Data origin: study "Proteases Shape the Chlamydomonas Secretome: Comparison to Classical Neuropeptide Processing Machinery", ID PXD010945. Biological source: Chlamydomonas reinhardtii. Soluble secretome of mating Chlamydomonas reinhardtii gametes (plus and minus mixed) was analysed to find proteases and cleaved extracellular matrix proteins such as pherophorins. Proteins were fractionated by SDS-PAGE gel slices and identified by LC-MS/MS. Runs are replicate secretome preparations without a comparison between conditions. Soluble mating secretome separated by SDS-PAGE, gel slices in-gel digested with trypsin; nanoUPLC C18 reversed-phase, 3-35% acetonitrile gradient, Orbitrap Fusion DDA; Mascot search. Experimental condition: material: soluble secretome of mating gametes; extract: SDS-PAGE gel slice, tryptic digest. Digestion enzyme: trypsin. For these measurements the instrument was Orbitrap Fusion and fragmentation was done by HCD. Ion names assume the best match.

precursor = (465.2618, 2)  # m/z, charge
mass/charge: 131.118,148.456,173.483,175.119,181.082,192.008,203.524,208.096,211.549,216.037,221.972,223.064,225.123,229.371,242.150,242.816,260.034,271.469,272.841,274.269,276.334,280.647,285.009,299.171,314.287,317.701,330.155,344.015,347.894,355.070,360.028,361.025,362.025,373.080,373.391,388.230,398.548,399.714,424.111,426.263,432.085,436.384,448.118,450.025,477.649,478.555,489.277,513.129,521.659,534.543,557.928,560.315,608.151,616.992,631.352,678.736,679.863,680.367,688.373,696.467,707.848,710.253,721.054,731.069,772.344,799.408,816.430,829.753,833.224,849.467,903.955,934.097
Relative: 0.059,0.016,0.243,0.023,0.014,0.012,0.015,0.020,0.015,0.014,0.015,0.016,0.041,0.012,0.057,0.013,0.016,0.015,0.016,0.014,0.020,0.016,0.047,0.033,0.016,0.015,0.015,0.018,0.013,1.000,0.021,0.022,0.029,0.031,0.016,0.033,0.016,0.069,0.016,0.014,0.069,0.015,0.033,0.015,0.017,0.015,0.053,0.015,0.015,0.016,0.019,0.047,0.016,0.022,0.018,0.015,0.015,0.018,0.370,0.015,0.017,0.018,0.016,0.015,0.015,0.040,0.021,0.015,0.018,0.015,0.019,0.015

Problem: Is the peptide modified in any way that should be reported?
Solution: No.

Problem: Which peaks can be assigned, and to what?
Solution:
- 175.119: y1
- 388.230: y4
- 489.277: y5
- 560.315: y6
- 631.352: y7
- 688.373: y8
- 816.430: y9
- 242.150: b2
- 299.171: b3
- 799.408: y9-NH3
- 399.714: y9-H2O++
- 225.123: b2-NH3

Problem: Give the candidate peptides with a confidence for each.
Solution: LQGAATAAAR
Conf.: high, 99%

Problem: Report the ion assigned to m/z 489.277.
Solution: The signal at m/z 489.277 corresponds to y5, namely the last 5 residues (TAAAR), charge 1+.

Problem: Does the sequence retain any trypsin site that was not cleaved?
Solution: No site was missed.